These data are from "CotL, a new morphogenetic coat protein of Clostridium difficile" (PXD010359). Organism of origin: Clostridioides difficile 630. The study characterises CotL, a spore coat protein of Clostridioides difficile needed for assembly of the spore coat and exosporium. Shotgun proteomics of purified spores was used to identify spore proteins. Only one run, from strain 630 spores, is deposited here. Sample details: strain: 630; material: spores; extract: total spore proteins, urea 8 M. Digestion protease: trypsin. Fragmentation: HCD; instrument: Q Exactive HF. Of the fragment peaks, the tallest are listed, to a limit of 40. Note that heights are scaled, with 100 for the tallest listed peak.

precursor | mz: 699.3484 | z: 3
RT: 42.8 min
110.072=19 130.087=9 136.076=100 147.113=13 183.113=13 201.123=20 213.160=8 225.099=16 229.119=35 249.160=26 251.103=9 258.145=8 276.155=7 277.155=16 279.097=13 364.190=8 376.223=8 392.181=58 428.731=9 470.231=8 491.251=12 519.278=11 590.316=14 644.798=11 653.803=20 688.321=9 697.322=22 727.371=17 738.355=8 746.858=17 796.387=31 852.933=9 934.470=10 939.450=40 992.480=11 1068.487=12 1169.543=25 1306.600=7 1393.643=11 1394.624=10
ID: IDYIVVSHTEPDHAGSVEK, 99%
Chemical formula: C92H142N24O32
Monoisotopic mass: 2095.0222 Da
Matched intensity: 93%
Cleavages seen: 14 of 18
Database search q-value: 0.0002
From protein: Oxidoreductase (CD630_16230, Q186H7)
Species: Clostridioides difficile
Neutral mass: 2095.023 Da
Order not shown by the fragments: I1-D2, P11-D12, G15-V17
Interpreted peaks: 147.113 is y1, 276.155 is y2, 519.278 is y5, 590.316 is y6, 727.371 is y7, 364.190 is y7(2+), 939.450 is y9, 470.231 is y9(2+), 1068.487 is y10, 1169.543 is y11, 1306.600 is y12, 653.803 is y12(2+), 1393.643 is y13, 697.322 is y13(2+), 746.858 is y14(2+), 796.387 is y15(2+), 852.933 is y16(2+), 934.470 is y17(2+), 229.119 is b2, 392.181 is b3, 130.087 is y1-NH3, 258.145 is y2-H2O, 644.798 is y12-H2O(2+), 688.321 is y13-H2O(2+), 201.123 is a2, 213.160 is internal-IV, 225.099 is internal-SH, 249.160 is internal-YI-CO, 251.103 is internal-DY-CO, 277.155 is internal-YI, 279.097 is internal-DY, 376.223 is internal-YIV, 491.251 is internal-DYIV, 110.072 is imm. H, 136.076 is imm. Y